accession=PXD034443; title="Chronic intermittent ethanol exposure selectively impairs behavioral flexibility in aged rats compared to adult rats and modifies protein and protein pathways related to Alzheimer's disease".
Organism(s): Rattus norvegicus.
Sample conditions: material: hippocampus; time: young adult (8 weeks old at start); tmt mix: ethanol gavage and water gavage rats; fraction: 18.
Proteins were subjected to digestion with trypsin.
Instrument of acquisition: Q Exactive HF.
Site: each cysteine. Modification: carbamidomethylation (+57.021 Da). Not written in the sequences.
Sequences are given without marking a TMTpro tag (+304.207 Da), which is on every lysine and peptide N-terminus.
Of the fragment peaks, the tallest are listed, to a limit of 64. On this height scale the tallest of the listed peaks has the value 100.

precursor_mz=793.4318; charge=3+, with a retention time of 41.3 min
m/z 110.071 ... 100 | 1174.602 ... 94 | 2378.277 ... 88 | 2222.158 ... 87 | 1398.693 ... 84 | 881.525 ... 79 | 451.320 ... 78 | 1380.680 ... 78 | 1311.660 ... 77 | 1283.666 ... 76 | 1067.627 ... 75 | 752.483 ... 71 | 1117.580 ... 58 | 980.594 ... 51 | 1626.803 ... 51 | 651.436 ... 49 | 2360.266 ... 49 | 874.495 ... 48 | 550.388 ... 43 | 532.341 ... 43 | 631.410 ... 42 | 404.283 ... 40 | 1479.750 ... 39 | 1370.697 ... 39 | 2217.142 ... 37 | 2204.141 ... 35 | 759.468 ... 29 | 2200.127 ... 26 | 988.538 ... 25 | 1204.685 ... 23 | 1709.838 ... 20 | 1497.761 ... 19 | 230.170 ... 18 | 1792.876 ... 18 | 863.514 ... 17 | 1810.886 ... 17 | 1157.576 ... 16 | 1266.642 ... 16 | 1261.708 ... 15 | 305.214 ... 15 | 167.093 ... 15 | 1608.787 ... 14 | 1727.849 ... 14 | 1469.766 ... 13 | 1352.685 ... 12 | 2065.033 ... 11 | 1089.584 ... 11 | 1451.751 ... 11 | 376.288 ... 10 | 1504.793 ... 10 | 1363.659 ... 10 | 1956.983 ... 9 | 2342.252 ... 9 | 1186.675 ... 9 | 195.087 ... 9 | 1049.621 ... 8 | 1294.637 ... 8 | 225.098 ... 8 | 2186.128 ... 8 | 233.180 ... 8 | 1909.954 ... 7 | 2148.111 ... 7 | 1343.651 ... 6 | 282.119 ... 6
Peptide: VQVQDNEGHSVETTVK
Conf.: 0.99
Mods: only the fixed ones | Formula: C89[13C]14H170N24[15N]4O35 | Error: +0.1 ppm | Backbone bonds with an ion: 15 of 15 | Species: Rattus norvegicus | Observed mass: 2377.274 Da | Stretches of unproven order: none
Matched peaks:
451.320  y1 +K
550.388  y2 +V
651.436  y3 +T
752.483  y4 +T
881.525  y5 +E
980.594  y6 +V
1067.627  y7 +S
1204.685  y8 +H
1261.708  y9 +G
1504.793  y11 +NE
404.283  b1 +V
532.341  b2 +Q
631.410  b3 +V
759.468  b4 +Q
874.495  b5 +D
988.538  b6 +N
1117.580  b7 +E
1174.602  b8 +G
1311.660  b9 +H
1398.693  b10 +S
1497.761  b11 +V
1626.803  b12 +E
1727.849  b13 +T
863.514  y5-18
1049.621  y7-18
1186.675  y8-18
1956.983  y15-18
1157.576  b8-17
1294.637  b9-17
1380.680  b10-18
1479.750  b11-18
1608.787  b12-18
1709.838  b13-18
1810.886  b14-18
1909.954  b15-18
376.288  a1
1089.584  a7
1283.666  a9
1370.697  a10
1469.766  a11
2378.277  precursor
167.093  internal-GH-28
195.087  internal-GH
225.098  internal-HS
282.119  internal-GHS
110.071  imm(H)
305.214  whole tag